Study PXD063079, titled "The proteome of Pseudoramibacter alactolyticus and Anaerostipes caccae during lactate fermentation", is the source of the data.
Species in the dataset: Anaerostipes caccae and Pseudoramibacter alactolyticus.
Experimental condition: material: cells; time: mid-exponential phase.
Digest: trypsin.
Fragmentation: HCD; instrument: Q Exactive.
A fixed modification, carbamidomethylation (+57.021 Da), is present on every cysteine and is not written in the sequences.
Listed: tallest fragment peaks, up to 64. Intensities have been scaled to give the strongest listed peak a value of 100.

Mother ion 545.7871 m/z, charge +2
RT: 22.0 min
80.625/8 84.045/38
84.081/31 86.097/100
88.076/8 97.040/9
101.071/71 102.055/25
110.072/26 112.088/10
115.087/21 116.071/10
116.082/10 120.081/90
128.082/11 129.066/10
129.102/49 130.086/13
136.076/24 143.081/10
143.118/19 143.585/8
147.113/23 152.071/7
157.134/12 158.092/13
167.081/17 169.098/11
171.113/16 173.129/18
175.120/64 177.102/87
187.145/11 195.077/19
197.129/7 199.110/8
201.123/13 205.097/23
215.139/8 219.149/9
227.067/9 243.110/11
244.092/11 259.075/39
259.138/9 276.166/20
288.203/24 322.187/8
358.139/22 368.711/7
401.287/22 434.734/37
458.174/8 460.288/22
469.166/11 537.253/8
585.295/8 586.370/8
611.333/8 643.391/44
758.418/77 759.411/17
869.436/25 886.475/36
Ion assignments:
175.12 y1
288.20 y2
401.29 y3
586.37 y5
643.39 y6
758.42 y7
886.48 y8
205.10 b2
158.09 y1-NH3
434.73 y8-H2O^2+
177.10 a2
243.11 internal GGQ
244.09 internal QD
358.14 internal QDGG
84.05 imm. Q-NH3
86.10 imm. L/I
101.07 imm. Q
112.09 imm. R-NH3
120.08 imm. F
Peptide call: GFQDGGQIIR
Posterior probability: 99%
Other candidates: none
Monoisotopic mass: 1089.5567 Da
Intensity explained: 54%
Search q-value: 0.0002
Protein's organism: Anaerostipes caccae